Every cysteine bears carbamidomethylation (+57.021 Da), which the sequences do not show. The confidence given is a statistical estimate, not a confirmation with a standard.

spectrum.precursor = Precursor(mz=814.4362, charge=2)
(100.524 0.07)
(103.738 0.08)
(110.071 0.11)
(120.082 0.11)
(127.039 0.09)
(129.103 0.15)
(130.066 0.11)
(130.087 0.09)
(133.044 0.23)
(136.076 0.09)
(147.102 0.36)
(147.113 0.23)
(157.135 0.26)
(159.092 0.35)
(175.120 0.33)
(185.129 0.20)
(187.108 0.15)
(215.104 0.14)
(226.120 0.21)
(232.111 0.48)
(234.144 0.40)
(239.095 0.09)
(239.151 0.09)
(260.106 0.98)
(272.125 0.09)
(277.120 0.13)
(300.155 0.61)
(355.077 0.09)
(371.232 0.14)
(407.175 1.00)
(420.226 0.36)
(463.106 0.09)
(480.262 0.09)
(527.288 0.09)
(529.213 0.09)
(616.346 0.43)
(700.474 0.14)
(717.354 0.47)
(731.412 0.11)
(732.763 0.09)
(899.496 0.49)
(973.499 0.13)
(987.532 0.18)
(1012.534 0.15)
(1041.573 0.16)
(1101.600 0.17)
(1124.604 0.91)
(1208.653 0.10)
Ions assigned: 129.10 is y1-H2O; 130.09 is y1-NH3; 147.11 is y1; 157.14 is a2; 159.09 is immonium W; 185.13 is b2; 234.14 is y2; 300.16 is b3; 420.23 is y3; 527.29 is b5; 616.35 is y5; 973.50 is y8; 1012.53 is b9; 1101.60 is y9; 1208.65 is b11
Proposed sequence: ALDVQKDELPVWSK (confident)
PTMs: none | Precursor error: -2.4 ppm | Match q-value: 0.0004 | From protein: Parkin-co-regulated gene product (PACRG, B1B601) | Precursor neutral mass: 1626.858 Da

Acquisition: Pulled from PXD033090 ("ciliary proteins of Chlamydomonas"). The sample analysed here came from Chlamydomonas reinhardtii. Conditions of this sample: strain: 21gr (CC-1690, mt+); genotype: wild type; material: cilia. Enzyme: trypsin. Precursors were fragmented using HCD; instrument: Q Exactive HF.